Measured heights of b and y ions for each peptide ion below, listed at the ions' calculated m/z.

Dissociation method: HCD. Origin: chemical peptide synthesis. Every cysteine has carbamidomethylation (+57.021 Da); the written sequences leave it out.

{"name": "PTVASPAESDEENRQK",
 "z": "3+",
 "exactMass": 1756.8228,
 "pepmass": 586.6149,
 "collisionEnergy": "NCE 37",
 "mz": [147.1128, 199.1077, 275.1714, 298.1761, 369.2133, 456.2453, 503.2334, 545.3154, 567.7547, 603.2733, 624.3351, 651.7997, 674.3580, 695.3157, 730.8342, 803.4006, 918.4276, 1005.4596, 1134.5022, 1205.5393, 1302.5920, 1389.6240, 1460.6611],
 "intensity": [30, 56, 6, 14, 8, 13, 10, 24, 9, 12, 7, 100, 24, 46, 23, 31, 19, 57, 30, 23, 32, 11, 9],
 "label": ["y1", "b2", "y2", "b3", "b4", "b5", "y8^2+", "y4", "y9^2+", "y10^2+", "b7", "y11^2+", "y5", "y12^2+", "y13^2+", "y6", "y7", "y8", "y9", "y10", "y11", "y12", "y13"]}

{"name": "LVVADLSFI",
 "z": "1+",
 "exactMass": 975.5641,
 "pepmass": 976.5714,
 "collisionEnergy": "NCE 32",
 "mz": [132.1019, 213.1598, 279.1703, 312.2282, 366.2024, 383.2653, 498.2922, 611.3763, 698.4083],
 "intensity": [2, 100, 15, 44, 3, 12, 43, 8, 3],
 "label": ["y1", "b2", "y2", "b3", "y3", "b4", "b5", "b6", "b7"]}

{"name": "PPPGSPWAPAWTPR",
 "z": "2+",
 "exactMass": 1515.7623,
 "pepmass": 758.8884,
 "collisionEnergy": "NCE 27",
 "mz": [175.1190, 195.1128, 272.1717, 349.1870, 436.2191, 541.2825, 661.8356, 710.3621, 727.3886, 1081.5577, 1225.6113, 1322.6641, 1419.7168],
 "intensity": [2, 5, 3, 2, 4, 3, 16, 100, 8, 14, 3, 27, 3],
 "label": ["y1", "b2", "y2", "b4", "b5", "y9^2+", "y12^2+", "y13^2+", "y6", "y9", "y11", "y12", "y13"]}

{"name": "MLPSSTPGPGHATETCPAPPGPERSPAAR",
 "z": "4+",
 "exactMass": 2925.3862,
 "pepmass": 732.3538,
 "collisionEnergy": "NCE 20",
 "mz": [175.1190, 245.1318, 342.1846, 429.2166, 434.9019, 488.2455, 567.8044, 617.2963, 651.8493, 719.3483, 732.8430, 738.3554, 770.7063, 771.3705, 782.3884, 804.3889, 812.8583, 833.3995, 846.9097, 862.4102, 894.4197, 894.7612, 897.4336, 932.4558, 1155.5558],
 "intensity": [1, 24, 1, 1, 1, 1, 3, 3, 20, 1, 49, 2, 37, 36, 3, 7, 1, 7, 1, 6, 2, 100, 2, 1, 2],
 "label": ["y1", "b2", "b3", "b4", "y13^3+", "y14^3+", "y11^2+", "b6", "y13^2+", "y21^3+", "b15^2+", "y22^3+", "y23^3+", "b8", "y15^2+", "y24^3+", "b16^2+", "y25^3+", "y16^2+", "y26^3+", "b27^3+", "y27^3+", "y17^2+", "y28^3+", "y23^2+"]}

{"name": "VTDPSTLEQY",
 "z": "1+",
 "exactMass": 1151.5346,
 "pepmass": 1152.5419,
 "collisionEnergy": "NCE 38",
 "mz": [182.0812, 201.1234, 310.1397, 316.1503, 413.2031, 439.1823, 601.2828, 714.3668],
 "intensity": [74, 52, 51, 100, 52, 15, 26, 26],
 "label": ["y1", "b2", "y2", "b3", "b4", "y3", "b6", "b7"]}

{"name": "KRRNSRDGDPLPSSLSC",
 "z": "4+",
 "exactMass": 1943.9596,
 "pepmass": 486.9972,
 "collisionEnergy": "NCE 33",
 "mz": [179.0485, 266.0805, 285.2033, 305.1740, 362.5235, 394.8744, 399.7439, 432.5691, 457.2574, 464.9200, 485.7681, 493.9307, 522.9413, 543.2816, 560.6360, 589.6467, 591.8080, 648.3500, 650.2814, 740.3924, 783.9084, 840.4504],
 "intensity": [100, 48, 1, 1, 36, 8, 4, 20, 11, 8, 5, 12, 15, 52, 3, 3, 2, 30, 1, 2, 6, 2],
 "label": ["y1", "y2", "b2", "b7^3+", "b9^3+", "b10^3+", "b6^2+", "b11^3+", "b7^2+", "b12^3+", "b8^2+", "b13^3+", "b14^3+", "b9^2+", "b15^3+", "b16^3+", "b10^2+", "b11^2+", "y6", "b13^2+", "b14^2+", "b15^2+"]}

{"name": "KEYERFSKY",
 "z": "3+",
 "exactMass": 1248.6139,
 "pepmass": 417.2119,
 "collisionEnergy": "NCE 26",
 "mz": [182.0812, 199.1077, 258.1448, 272.6419, 310.1761, 350.6925, 353.6796, 397.2082, 415.2138, 421.2082, 427.2138, 470.7298, 496.7455, 534.7773, 544.2766, 550.2507, 561.2667, 700.3777, 706.3519, 829.4203, 940.4523, 992.4836],
 "intensity": [65, 1, 3, 1, 6, 7, 3, 4, 7, 1, 1, 16, 57, 32, 38, 1, 100, 2, 1, 8, 17, 1],
 "label": ["y1", "y3^2+", "b2", "y4^2+", "y2", "y5^2+", "b5^2+", "y3", "y6^2+", "b3", "b6^2+", "b7^2+", "y7^2+", "b8^2+", "y4", "b4", "y8^2+", "y5", "b5", "y6", "b7", "y7"]}